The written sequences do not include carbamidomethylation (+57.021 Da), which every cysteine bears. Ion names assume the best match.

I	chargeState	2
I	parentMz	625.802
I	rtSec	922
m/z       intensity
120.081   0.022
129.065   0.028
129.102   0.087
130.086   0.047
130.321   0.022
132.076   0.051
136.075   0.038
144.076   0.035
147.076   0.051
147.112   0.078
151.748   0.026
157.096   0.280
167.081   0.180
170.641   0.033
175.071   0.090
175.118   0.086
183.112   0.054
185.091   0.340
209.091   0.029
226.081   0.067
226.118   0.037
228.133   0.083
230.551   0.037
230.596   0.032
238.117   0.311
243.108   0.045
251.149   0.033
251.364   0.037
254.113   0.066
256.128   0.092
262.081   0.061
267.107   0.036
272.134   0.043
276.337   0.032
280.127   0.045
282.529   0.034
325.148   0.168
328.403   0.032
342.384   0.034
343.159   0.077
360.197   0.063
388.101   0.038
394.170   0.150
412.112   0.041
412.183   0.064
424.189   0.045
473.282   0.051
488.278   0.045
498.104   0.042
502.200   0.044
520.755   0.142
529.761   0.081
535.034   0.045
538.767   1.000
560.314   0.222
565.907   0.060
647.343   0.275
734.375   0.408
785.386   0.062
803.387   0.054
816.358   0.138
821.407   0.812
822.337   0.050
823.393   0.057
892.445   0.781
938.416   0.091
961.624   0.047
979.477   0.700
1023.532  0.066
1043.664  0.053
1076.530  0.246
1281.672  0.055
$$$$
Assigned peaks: 175.118 y1 | 360.197 y3 | 473.282 y4 | 560.314 y5 | 647.343 y6 | 734.375 y7 | 821.407 y8 | 892.445 y9 | 979.477 y10 | 1076.530 y11 | 538.767 y11²⁺ | 175.071 b2 | 272.134 y2-NH3 | 529.761 y11-H2O²⁺ | 254.113 b3-H2O | 412.183 b5-H2O | 147.076 a2 | 157.096 internal SP-CO | 167.081 internal SP-H2O | 185.091 internal SP | 238.117 internal PSA-H2O | 256.128 internal PSA | 343.159 internal SPSA
Top hit: SSPSASSSSLANR
ID confidence: 99%
Matched intensity: 70%
Backbone bonds with an ion: 10 of 12
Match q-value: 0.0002
Taxon: Saccharomyces cerevisiae
Measured neutral mass: 1249.589 Da
Order not fixed by the main ion series: A11-N12

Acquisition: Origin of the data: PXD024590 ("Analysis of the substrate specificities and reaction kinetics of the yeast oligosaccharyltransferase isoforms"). The material is from Saccharomyces cerevisiae. The digesting enzyme was trypsin. Spectra were recorded on Q Exactive using HCD fragmentation.